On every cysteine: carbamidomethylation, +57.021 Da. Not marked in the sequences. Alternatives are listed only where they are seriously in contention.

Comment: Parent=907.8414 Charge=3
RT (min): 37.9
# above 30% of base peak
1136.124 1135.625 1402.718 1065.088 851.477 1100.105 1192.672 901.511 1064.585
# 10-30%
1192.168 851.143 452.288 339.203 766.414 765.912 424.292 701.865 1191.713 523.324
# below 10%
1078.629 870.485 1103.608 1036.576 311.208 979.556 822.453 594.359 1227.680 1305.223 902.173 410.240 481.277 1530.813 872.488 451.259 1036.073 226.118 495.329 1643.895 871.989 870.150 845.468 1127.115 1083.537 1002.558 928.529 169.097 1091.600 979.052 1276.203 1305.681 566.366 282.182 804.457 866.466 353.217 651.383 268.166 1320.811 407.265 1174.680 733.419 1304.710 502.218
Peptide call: IGPALAAGNTLVLKPSDTTPASSTVLAR
Assignment confidence: secure
Mods: none
Share of listed intensity explained: 96%
Bonds covered: 19 of 27
Source protein: Gamma-aminobutyraldehyde dehydrogenase (prr, A0A0D8FY51)
Protein's organism: Ferrimicrobium acidiphilum
Neutral mass: 2720.502 Da
Peak labels: {"y_7": 733.419, "y_8": 804.457, "y_9": 901.511, "y_9 2+": 451.259, "y_10": 1002.558, "y_11": 1103.608, "y_14": 1402.718, "y_14 2+": 701.865, "y_15": 1530.813, "y_15 2+": 765.912, "y_16": 1643.895, "y_16 2+": 822.453, "y_17 2+": 871.989, "y_18 2+": 928.529, "y_19 2+": 979.052, "y_20 2+": 1036.073, "y_21 2+": 1064.585, "y_22 2+": 1100.105, "y_23 2+": 1135.625, "y_24 2+": 1192.168, "y_25 2+": 1227.680, "y_26 2+": 1276.203, "y_26 3+": 851.143, "y_27 2+": 1304.710, "y_27 3+": 870.150, "b_3": 268.166, "b_4": 339.203, "b_5": 452.288, "b_6": 523.324, "b_7": 594.359, "b_8": 651.383, "b_10": 866.466, "b_11": 979.556, "b_12": 1078.629, "b_13": 1191.713, "y_22-NH3 2+": 1091.600, "y_23-NH3 2+": 1127.115, "b_13-NH3": 1174.680, "b_18-H2O 2+": 851.477, "a_4": 311.208, "a_5": 424.292, "a_6": 495.329, "a_7": 566.366, "p-NH3 3+": 902.173, "PA internal": 169.097, "GPA internal": 226.118, "PAL internal": 282.182, "PALA internal": 353.217, "PALAAG internal": 481.277, "PSDTT internal": 502.218, "y_15 2+ isotope": 766.414, "y_27 3+ isotope": 870.485, "y_17 2+ isotope": 872.488, "y_20 2+ isotope": 1036.576, "y_21 2+ isotope": 1065.088, "y_23 2+ isotope": 1136.124, "y_24 2+ isotope": 1192.672}

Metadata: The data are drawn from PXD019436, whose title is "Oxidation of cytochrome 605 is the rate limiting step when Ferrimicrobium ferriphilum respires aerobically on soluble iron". The sample was prepared from Ferrimicrobium acidiphilum DSM 19497. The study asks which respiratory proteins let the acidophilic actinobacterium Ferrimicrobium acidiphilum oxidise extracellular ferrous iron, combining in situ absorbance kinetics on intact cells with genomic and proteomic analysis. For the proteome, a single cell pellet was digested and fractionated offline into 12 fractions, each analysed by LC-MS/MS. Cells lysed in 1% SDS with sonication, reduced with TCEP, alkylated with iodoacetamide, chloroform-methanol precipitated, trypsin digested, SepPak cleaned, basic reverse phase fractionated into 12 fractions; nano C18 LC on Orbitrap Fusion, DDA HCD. Conditions of this sample: strain: DSM 19497; material: cells. Digest: trypsin. Which instrument and fragmentation? Orbitrap Fusion and HCD.